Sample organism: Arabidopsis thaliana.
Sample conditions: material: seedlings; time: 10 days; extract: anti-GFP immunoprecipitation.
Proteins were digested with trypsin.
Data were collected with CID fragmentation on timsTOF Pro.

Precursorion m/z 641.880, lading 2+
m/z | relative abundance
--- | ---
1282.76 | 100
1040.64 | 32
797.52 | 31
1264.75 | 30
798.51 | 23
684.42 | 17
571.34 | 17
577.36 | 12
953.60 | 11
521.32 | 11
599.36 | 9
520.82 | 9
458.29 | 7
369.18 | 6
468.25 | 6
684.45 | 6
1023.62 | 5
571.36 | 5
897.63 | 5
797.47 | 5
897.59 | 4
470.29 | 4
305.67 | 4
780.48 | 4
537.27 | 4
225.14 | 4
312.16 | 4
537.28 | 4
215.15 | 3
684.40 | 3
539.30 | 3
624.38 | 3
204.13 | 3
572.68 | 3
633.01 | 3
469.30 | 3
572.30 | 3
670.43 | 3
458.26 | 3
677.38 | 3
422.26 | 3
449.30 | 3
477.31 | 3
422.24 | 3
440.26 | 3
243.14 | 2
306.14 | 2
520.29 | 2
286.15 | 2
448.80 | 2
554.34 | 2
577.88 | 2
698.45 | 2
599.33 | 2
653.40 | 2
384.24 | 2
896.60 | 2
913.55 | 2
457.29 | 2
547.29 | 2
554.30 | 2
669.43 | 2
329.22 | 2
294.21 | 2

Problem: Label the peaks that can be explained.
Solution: y4 457.29; y5 +N 571.34; y6 +L 684.42; y7 +I 797.52; y9 +GV 953.60; y10 +S 1040.64; y10^2 520.82; y11^2 +L 577.36; b2 +EL 243.14; y7-NH3 780.48; y10-NH3 1023.62; b3-H2O 312.16; b4-H2O 369.18; b5-H2O 468.25; p 1282.76; int(LNR) 384.24; y10^2+i 521.32

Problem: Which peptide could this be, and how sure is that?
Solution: ELSGVILNRGPK
Conf.: 99%
Could also be: n/a

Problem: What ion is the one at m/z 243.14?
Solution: m/z 243.14 represents b2, namely the first 2 residues (EL), charge 1+.

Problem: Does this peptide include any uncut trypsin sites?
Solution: Yes; the enzyme missed 1, after R9.

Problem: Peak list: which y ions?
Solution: y4, y5, y6, y7, y9, y10 and y11.